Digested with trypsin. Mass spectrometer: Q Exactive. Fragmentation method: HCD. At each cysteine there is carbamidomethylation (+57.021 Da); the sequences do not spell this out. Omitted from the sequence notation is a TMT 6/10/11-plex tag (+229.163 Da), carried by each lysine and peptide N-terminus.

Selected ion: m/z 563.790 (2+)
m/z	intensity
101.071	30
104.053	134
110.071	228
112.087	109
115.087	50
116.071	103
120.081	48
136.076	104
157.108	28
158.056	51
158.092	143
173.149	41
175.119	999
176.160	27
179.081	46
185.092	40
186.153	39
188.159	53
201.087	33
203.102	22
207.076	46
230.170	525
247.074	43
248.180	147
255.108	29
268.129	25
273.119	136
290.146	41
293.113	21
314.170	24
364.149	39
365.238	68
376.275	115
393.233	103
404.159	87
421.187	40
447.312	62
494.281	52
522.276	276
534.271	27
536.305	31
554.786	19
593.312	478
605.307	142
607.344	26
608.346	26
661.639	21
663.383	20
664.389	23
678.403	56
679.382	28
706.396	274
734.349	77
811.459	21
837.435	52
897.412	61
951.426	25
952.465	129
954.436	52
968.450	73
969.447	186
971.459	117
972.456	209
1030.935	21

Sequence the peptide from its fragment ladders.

The neutral mass is 1125.565 Da for the 2+ precursor at m/z 563.790.

y ions in order from the C-terminus, measured from water plus a proton (19.018):
y1 175.119: +156.101 = R
y2 290.146: +115.027 = D
y3 421.187: +131.041 = M
y4 534.271: +113.084 = L/I
y5 605.307: +71.036 = A
y6 734.349: +129.042 = E
From the end of the y ladder to the whole peptide (MH+): 392.22 = Y with the terminal +229.16

b series, read from the N-terminus, starting from a proton (1.007):
b1 393.233: +392.226 = Y with the terminal +229.16
b2 522.276: +129.043 = E
b3 593.312: +71.036 = A
b4 706.396: +113.084 = L/I
b5 837.435: +131.039 = M
b6 952.465: +115.030 = D
Difference between MH+ less water and the last b ion: 156.10 = R

YEAIMDR matches; calculated mass 1125.569 Da. The ladders do not distinguish L from I.

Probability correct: 99%
Peak identities:
* 175.119 = y(1)
* 230.170 = tag ion
* 593.312 = b(3)
* 522.276 = b(2)
* 706.396 = b(4)
* 158.092 = y(1)-NH3
* 605.307 = y(5)
* 273.119 = y(2)-NH3
* 104.053 = imm. M
* 952.465 = b(6)
* 112.087 = imm. R-NH3
* 136.076 = imm. Y
* 393.233 = b(1)
* 404.159 = y(3)-NH3
* 734.349 = y(6)
* 365.238 = a(1)
* 678.403 = a(4)
* 494.281 = a(2)
* 837.435 = b(5)
* 247.074 = internal-MD
* 290.146 = y(2)
* 421.187 = y(3)
* 201.087 = internal-EA
* 157.108 = y(1)-H2O
* 534.271 = y(4)
* 314.170 = internal-EAI
* 554.786 = parent-H2O^2